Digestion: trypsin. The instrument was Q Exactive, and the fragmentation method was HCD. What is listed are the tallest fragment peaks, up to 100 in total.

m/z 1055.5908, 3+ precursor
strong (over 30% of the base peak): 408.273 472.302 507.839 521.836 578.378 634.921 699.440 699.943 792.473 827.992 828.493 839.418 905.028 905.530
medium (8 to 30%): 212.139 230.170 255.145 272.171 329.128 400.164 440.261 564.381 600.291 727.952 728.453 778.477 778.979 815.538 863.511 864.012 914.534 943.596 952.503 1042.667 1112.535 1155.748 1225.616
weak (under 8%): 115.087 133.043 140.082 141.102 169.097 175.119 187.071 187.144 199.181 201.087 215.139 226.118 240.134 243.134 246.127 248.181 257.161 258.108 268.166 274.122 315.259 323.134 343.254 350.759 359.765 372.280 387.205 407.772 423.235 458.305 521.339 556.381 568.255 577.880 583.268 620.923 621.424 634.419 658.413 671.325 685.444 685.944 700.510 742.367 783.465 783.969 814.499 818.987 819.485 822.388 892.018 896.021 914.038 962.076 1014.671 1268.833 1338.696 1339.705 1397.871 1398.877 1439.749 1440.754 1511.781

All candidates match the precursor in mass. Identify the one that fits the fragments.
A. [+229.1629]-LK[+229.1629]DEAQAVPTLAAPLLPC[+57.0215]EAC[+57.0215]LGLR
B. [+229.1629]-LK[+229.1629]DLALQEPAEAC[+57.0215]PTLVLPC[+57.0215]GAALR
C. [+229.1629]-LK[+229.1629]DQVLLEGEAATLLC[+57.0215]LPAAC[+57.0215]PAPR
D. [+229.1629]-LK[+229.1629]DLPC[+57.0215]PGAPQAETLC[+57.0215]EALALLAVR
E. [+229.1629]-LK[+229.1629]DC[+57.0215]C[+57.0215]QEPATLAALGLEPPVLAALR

[+229.1629]-LK[+229.1629]DQVLLEGEAATLLC[+57.0215]LPAAC[+57.0215]PAPR, candidate C. Matched b and y ions: 7 for A, 6 for B, 32 for C, 7 for D and 6 for E.

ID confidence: confident, 99%
Identified fragments:
- C(cam) immonium, 133.04
- internal PA-28, 141.10
- internal PA, 169.10
- y(1), 175.12
- internal EG, 187.07
- internal TL-28, 187.14
- internal EA, 201.09
- internal TL, 215.14
- cleaved tag, 230.17
- internal PAA, 240.13
- internal LE, 243.13
- internal LC[+57.0215]-28, 246.13
- y(2)-17, 255.15
- internal GEA, 258.11
- y(2), 272.17
- internal LC[+57.0215], 274.12
- a(1), 315.26
- internal AC[+57.0215]P, 329.13
- b(1), 343.25
- b(2)^2+, 350.76
- internal LLC[+57.0215], 387.21
- internal PAAC[+57.0215], 400.16
- b(3)^2+, 408.27
- y(4)-17, 423.24
- y(4), 440.26
- b(4)^2+, 472.30
- b(5)^2+, 521.84
- internal PAAC[+57.0215]PA, 568.26
- b(6)^2+, 578.38
- y(5)-17, 583.27
- y(5), 600.29
- b(7)^2+, 634.92
- y(6), 671.33
- b(8)^2+, 699.44
- b(8)^2+ 13C, 699.94
- b(2), 700.51
- b(9)^2+, 727.95
- b(9)^2+ 13C, 728.45
- y(7), 742.37
- b(10)-18^2+, 783.47
- b(10)-18^2+ 13C, 783.97
- b(10)^2+, 792.47
- b(3), 815.54
- b(11)-18^2+, 818.99
- b(11)-17^2+, 819.49
- y(8)-17, 822.39
- b(11)^2+, 827.99
- b(11)^2+ 13C, 828.49
- y(8), 839.42
- b(12)^2+, 863.51
- b(12)^2+ 13C, 864.01
- b(13)-18^2+, 905.03
- b(13)-18^2+ 13C, 905.53
- b(13)^2+, 914.04
- b(13)^2+ 13C, 914.53
- b(4), 943.60
- y(9), 952.50
- a(5), 1014.67
- b(5), 1042.67
- y(10), 1112.54
- b(6), 1155.75
- y(11), 1225.62
- b(7), 1268.83
- y(12), 1338.70
- y(12) 13C, 1339.71
- b(8), 1397.87
- b(8) 13C, 1398.88
- y(13), 1439.75
- y(13) 13C, 1440.75